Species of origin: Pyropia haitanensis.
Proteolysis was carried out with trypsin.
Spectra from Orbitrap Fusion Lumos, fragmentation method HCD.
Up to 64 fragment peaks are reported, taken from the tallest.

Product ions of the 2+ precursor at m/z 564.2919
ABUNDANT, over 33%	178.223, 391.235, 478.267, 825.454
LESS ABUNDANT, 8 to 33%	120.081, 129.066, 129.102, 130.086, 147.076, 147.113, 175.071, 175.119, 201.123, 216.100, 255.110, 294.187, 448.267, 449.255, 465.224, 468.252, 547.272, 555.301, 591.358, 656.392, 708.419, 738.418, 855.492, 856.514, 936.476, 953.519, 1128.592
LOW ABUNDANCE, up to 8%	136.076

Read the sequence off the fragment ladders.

The neutral mass is 1126.569 Da for the 2+ precursor at m/z 564.2919.

y series, C-terminal residue first, counted from water plus a proton (19.018):
y1 147.113: +128.095 = K
y2 294.187: +147.074 = F
y3 391.235: +97.048 = P
y4 478.267: +87.032 = S
y5 591.358: +113.091 = L/I
y6 738.418: +147.060 = F
y7 825.454: +87.036 = S
y8 953.519: +128.065 = Q
Last y ion to whole peptide (MH+): 174.06 = maybe A + C, or S + S; order not shown

Partial sequence: {174.06}QSFLSPFK. L stands for leucine or isoleucine, which have the same mass.

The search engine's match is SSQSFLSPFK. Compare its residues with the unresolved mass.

- SS: calculated 174.064, observed 174.06
Calculated mass 1126.566 Da; observed 1126.569 Da.

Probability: 0.99
Explained peaks: 120.081 (Imm-F) | 129.102 (y1-H2O+) | 130.086 (y1-NH3+) | 147.076 (a2+) | 147.113 (y1+) | 175.071 (b2+) | 201.123 (internal LS) | 216.100 (internal SQ) | 294.187 (y2+) | 391.235 (y3+) | 468.252 (y8-H2O++) | 478.267 (y4+) | 591.358 (y5+) | 738.418 (y6+) | 825.454 (y7+) | 936.476 (y8-NH3+) | 953.519 (y8+)